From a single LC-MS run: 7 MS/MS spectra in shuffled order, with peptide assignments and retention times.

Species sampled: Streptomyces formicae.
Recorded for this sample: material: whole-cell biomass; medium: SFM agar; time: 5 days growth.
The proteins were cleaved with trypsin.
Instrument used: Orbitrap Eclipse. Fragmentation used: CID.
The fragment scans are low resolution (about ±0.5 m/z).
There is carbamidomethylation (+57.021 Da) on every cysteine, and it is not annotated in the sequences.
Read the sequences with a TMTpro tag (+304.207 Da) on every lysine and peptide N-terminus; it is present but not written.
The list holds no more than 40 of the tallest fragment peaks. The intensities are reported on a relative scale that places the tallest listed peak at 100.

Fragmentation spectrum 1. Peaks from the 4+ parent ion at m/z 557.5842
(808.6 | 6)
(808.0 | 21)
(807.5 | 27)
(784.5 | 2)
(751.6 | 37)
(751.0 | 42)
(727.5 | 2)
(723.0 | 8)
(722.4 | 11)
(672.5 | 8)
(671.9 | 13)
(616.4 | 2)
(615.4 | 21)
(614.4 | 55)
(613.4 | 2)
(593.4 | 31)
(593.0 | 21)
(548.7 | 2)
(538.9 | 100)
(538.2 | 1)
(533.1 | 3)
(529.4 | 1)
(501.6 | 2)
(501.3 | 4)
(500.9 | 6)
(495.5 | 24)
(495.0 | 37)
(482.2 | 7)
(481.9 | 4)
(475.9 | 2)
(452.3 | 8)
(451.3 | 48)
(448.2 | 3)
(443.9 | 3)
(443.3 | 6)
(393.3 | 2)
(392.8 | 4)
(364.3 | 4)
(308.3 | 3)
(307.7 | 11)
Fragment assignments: 451.3: y1 +K; 614.4: y2 +Y; 307.7: y2 2+; 727.5: y3 +L; 364.3: y3 2+; 784.5: y4 +G; 392.8: y4 2+; 443.3: y5 2+ +T; 671.9: b6 2+; 722.4: b7 2+ +T; 751.0: b8 2+ +G; 807.5: b9 2+ +L; 452.3: y1 iso1
Peptide candidates:
1) YKDDVITGLYK: 99%
Eluted at 75.2 min

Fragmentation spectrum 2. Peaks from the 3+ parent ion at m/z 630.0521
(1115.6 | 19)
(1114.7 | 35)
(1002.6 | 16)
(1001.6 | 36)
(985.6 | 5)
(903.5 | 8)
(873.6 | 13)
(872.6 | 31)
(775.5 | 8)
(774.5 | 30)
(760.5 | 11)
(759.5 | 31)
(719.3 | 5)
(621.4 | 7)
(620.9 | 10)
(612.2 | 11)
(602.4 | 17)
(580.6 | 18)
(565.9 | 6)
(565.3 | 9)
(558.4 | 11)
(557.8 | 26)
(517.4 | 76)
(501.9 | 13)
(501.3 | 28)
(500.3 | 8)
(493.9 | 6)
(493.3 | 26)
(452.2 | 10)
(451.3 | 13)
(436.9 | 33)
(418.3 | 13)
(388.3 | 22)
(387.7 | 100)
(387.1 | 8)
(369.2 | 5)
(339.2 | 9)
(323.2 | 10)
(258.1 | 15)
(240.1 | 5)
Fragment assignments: 451.3: y1 +K; 339.2: y3 2+ +PE; 774.5: y4 +P; 387.7: y4 2+; 903.5: y5 +E; 565.3: y7 2+ +II; 323.2: b4 2+; 759.5: b5 +N; 872.6: b6 +I; 436.9: b6 2+; 985.6: b7 +I; 493.3: b7 2+; 1114.7: b8 +E; 557.8: b8 2+; 719.3: b11 2+ +PPE; 760.5: b5 iso1; 775.5: y4 iso1; 873.6: b6 iso1; 1115.6: b8 iso1
Peptide candidates:
1) ALGVNIIEPPEK: 99%
Eluted at 79.8 min

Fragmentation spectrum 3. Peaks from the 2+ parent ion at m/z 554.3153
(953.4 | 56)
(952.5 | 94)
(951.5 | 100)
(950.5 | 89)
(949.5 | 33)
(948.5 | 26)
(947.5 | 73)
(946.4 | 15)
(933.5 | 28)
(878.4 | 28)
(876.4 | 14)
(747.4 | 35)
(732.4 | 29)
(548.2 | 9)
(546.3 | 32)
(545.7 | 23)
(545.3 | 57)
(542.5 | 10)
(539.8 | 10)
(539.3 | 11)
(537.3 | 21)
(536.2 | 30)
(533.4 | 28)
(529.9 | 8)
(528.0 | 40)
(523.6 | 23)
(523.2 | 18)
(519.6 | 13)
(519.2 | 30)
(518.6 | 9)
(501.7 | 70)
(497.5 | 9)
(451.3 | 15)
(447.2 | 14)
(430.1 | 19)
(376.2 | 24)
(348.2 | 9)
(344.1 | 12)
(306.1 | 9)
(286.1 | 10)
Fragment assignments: 732.4: y6; 376.2: b1 +A; 447.2: b2 +A; 747.4: b5 +VSN; 933.5: b6 +W; 348.2: a1; 545.3: parent-H2O 2+
Peptide candidates:
1) AAVSNWR: 98%
Eluted at 51.6 min

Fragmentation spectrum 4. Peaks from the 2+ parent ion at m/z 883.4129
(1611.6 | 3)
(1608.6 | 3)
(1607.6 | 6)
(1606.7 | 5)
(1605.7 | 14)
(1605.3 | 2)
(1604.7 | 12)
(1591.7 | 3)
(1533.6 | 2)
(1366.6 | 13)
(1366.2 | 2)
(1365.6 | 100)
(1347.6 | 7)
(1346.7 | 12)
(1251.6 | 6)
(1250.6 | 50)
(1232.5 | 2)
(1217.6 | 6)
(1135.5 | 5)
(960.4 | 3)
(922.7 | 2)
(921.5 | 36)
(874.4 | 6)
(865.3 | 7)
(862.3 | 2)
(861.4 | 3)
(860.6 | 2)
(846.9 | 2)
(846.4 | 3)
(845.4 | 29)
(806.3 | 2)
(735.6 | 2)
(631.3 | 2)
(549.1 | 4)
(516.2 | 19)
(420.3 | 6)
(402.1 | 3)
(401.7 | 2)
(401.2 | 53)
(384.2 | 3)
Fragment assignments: 401.2: y3 +PER; 516.2: y4 +D; 631.3: y5 +D; 845.4: y7 +TL; 960.4: y8 +D; 1217.6: y10 +WA; 1346.7: y11 +E; 420.3: b1 +D; 806.3: b4 +EWA; 921.5: b5 +D; 1135.5: b7 +TL; 1250.6: b8 +D; 1365.6: b9 +D; 1591.7: b11 +PE; 384.2: y3-NH3; 1232.5: b8-H2O; 874.4: parent-H2O 2+; 846.4: y7 iso1; 922.7: b5 iso1; 1251.6: b8 iso1
Peptide candidates:
1) DEWADTLDDPER: 99%
Eluted at 67.6 min

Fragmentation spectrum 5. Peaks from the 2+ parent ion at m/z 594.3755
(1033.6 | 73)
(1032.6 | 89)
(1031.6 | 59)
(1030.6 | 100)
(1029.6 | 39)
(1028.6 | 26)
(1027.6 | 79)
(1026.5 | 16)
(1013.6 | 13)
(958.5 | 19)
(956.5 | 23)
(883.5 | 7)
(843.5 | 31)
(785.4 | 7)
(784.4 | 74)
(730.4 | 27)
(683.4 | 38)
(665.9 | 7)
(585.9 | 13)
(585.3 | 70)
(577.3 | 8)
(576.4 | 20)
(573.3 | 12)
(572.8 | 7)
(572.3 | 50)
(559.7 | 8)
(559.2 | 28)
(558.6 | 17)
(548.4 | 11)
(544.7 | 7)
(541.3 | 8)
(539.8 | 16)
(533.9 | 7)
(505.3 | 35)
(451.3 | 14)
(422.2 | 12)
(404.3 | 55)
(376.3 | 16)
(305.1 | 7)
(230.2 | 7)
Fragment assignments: 683.4: y7; 784.4: y8 +T; 404.3: b1 +V; 505.3: b2 +T; 730.4: b5 +PGA; 843.5: b6 +L; 956.5: b7 +L; 1013.6: b8 +G; 376.3: a1; 585.3: parent-H2O 2+; 785.4: y8 iso1
Peptide candidates:
1) VTPGALLGR: 99%
Eluted at 69.1 min

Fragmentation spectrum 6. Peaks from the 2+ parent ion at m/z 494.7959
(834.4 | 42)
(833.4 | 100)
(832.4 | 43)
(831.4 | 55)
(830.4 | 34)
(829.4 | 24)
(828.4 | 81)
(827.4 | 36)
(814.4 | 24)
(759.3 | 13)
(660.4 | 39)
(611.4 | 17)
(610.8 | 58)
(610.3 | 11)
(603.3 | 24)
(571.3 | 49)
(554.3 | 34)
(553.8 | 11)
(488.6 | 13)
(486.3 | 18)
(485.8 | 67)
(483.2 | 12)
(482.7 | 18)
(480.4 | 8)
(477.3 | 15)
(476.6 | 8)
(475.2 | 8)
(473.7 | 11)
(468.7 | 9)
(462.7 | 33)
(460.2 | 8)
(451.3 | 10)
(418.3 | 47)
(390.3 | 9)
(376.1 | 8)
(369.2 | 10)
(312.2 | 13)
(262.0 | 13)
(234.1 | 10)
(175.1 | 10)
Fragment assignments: 175.1: y1 +R; 571.3: y7; 418.3: b1 +I; 475.2: b2 +G; 603.3: b4 +GA; 660.4: b5 +G; 814.4: b7 +PG; 312.2: y3-NH3; 369.2: y4-NH3; 390.3: a1; 485.8: parent-H2O 2+
Peptide candidates:
1) IGGAGPGR: 99%
Eluted at 40.5 min

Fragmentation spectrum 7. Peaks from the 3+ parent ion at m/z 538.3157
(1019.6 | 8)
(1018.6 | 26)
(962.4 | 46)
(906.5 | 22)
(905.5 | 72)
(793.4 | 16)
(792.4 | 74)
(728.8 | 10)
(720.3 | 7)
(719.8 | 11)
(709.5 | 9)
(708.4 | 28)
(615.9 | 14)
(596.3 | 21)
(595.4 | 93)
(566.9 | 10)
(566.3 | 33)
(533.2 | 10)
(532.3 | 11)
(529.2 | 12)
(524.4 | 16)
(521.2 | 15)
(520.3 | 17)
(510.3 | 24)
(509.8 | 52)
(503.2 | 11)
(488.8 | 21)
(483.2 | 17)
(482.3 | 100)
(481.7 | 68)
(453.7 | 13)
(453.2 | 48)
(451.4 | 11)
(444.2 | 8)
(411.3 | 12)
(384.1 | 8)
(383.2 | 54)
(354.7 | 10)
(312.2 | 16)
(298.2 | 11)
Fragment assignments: 312.2: y2 +HR; 383.2: y3 +A; 482.3: y4 +V; 595.4: y5 +L; 298.2: y5 2+; 708.4: y6 +L; 354.7: y6 2+; 411.3: y7 2+ +L; 792.4: b5; 905.5: b6 +L; 453.2: b6 2+; 1018.6: b7 +L; 509.8: b7 2+; 566.3: b8 2+ +L; 615.9: b9 2+ +V; 719.8: b11 2+ +AH; 444.2: b6-H2O 2+; 384.1: y3 iso1; 483.2: y4 iso1; 596.3: y5 iso1; 709.5: y6 iso1; 793.4: b5 iso1; 906.5: b6 iso1; 1019.6: b7 iso1
Peptide candidates:
1) IDSGDLLLVAHR: 99%
Eluted at 75.2 min